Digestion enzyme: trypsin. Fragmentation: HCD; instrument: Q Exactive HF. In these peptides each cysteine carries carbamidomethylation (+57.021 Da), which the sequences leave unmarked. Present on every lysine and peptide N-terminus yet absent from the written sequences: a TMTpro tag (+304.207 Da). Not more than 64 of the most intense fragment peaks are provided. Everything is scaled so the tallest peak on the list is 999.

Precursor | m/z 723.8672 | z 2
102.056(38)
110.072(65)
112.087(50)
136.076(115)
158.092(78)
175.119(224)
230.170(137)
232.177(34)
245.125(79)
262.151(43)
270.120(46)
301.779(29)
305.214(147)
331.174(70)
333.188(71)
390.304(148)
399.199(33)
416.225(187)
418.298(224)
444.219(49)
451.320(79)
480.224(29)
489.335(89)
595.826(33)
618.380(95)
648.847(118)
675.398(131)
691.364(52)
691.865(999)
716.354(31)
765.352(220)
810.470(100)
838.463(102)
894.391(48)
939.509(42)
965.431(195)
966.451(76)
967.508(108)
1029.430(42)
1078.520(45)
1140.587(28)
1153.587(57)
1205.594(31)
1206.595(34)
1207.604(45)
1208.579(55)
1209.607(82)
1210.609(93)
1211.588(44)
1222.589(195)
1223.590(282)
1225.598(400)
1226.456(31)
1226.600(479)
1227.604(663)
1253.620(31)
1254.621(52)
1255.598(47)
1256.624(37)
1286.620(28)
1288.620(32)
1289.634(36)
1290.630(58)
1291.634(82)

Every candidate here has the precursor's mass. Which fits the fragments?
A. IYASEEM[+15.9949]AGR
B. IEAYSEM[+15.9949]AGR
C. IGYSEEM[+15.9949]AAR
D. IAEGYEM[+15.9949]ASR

Chosen: D (IAEGYEM[+15.9949]ASR).

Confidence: almost certain, 99%
Explained peaks: 102.056: imm(E); 112.087: imm(R-NH3); 136.076: imm(Y); 158.092: y1-NH3; 175.119: y1; 245.125: y2-NH3; 262.151: y2; 305.214: intact tag; 333.188: y3; 390.304: a1; 416.225: y4-CH4SO; 418.298: b1; 480.224: y4; 489.335: b2; 618.380: b3; 675.398: b4; 691.865: precursor-CH4SO^2; 765.352: y7-CH4SO; 810.470: a5; 838.463: b5; 894.391: y8-CH4SO; 939.509: a6; 965.431: y9-CH4SO; 967.508: b6; 1029.430: y9